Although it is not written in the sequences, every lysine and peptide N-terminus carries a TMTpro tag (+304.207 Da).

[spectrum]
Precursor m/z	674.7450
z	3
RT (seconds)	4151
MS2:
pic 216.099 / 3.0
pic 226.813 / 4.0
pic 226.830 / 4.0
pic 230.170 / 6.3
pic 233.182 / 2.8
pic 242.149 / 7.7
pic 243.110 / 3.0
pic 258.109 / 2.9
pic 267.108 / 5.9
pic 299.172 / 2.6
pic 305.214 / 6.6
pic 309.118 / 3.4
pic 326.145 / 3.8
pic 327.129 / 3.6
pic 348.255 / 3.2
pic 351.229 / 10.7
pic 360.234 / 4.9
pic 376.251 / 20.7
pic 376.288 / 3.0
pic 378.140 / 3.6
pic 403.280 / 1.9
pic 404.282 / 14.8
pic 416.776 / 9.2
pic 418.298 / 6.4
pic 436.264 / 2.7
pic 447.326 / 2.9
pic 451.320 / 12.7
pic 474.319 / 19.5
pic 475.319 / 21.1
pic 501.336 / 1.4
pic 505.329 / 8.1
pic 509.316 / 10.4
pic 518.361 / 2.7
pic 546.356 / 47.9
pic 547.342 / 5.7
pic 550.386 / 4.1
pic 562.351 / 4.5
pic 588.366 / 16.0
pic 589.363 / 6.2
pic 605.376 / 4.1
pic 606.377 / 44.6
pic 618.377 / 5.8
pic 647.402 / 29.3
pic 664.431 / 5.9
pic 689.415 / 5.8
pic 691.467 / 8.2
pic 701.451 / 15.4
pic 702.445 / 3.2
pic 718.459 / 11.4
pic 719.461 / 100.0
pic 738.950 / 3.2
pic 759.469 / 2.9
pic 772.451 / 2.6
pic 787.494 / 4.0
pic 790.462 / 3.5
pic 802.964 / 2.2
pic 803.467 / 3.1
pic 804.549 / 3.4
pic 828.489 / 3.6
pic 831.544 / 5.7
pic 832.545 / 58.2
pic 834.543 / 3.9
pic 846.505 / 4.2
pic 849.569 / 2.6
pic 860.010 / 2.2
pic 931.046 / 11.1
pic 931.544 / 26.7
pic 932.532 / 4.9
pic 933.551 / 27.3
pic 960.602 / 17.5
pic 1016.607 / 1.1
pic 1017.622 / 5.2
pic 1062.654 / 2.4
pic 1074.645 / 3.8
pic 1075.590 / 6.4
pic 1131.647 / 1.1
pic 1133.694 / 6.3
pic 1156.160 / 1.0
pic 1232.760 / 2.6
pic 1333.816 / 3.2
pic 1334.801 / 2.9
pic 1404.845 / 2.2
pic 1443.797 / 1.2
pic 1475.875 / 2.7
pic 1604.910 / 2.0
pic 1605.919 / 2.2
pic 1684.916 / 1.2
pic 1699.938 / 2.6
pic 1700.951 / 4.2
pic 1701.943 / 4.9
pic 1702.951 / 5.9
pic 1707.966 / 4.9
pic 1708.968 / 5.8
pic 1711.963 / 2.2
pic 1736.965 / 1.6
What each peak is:
834.54  y5
474.32  y6^2
1062.65  y7
1133.69  y8
1232.76  y9
1333.82  y10
1404.85  y11
1475.88  y12
1604.91  y13
802.96  y13^2
418.30  b1
547.34  b2
618.38  b3
689.42  b4
790.46  b5
1075.59  b8
772.45  b5-H2O
305.21  cleaved tag
803.47  y13^2 iso1
1605.92  y13 iso1
Matches:
1. LEAATVADLGVAKR 90%
Mods: only the fixed ones; Matched intensity: 12%; Bonds covered: 9 of 13; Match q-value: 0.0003; From protein: Chaperonin GroEL (groEL, Q6MRI1)
Further peaks fit a co-eluting peptide: VANLGSLGDQVNVK (3+), giving y1 451.32, b2 475.32, y2 550.39, b3 589.36, y3 664.43, b4 702.45, b5 759.47, b8 1016.61

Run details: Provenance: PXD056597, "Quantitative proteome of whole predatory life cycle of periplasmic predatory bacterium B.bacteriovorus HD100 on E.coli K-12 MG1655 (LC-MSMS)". The sample under study is from Bdellovibrio bacteriovorus HD100. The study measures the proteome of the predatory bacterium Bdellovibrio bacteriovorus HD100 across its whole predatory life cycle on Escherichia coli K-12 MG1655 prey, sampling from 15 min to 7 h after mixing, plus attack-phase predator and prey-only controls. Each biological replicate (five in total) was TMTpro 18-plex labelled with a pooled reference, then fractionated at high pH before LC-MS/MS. The sample: strain: HD100 and K-12 MG1655; material: cell pellet; genotype: wild type; medium: Ca/HEPES buffer. Proteins were digested with trypsin. Source instrument: Orbitrap Fusion Lumos.